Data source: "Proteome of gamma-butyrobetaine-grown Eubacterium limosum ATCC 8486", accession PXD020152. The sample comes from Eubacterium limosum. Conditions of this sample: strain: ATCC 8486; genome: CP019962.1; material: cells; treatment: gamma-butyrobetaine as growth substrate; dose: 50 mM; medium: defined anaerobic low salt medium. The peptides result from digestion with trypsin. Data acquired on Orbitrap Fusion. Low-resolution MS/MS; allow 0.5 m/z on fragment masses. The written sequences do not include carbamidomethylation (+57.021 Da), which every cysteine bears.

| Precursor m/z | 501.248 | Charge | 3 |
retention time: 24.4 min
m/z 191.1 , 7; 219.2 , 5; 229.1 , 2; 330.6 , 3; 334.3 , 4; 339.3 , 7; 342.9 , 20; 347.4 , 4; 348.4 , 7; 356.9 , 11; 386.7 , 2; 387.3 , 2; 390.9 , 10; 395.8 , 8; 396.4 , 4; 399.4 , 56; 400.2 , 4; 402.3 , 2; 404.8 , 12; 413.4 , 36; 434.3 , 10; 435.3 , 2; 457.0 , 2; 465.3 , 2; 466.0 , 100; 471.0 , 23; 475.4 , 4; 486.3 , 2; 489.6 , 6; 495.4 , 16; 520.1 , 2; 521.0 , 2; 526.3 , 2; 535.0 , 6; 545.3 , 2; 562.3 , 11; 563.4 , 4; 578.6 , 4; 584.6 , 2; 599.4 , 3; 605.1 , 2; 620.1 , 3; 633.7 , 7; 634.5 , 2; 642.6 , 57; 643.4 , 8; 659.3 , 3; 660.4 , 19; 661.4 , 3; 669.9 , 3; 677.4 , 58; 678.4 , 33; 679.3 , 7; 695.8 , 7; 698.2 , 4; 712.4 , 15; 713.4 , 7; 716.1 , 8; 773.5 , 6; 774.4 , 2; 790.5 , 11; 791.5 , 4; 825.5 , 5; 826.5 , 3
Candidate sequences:
- AFDHQLLDQSAEK (confidence 99%)
Chemical formula: C65H100N18O23
Share of listed intensity explained: 50%
Identified fragments: 191.1 a2 | 219.2 b2 | 334.3 b3 | 339.3 y6++ | 347.4 y3 | 356.9 b6++ | 395.8 y7++ | 413.4 b7++ | 434.3 y4 | 435.3 y4 M+1 | 471.0 b8++ | 495.4 precursor-H2O+++ | 545.3 y5-NH3 | 562.3 y5 | 563.4 y5 M+1 | 599.4 b5 | 642.6 y11++ | 660.4 y6-NH3 | 661.4 y6-NH3 M+1 | 677.4 y6 | 712.4 b6 | 713.4 b6 M+1 | 716.1 y12++ | 790.5 y7 | 791.5 y7 M+1 | 825.5 b7 | 826.5 b7 M+1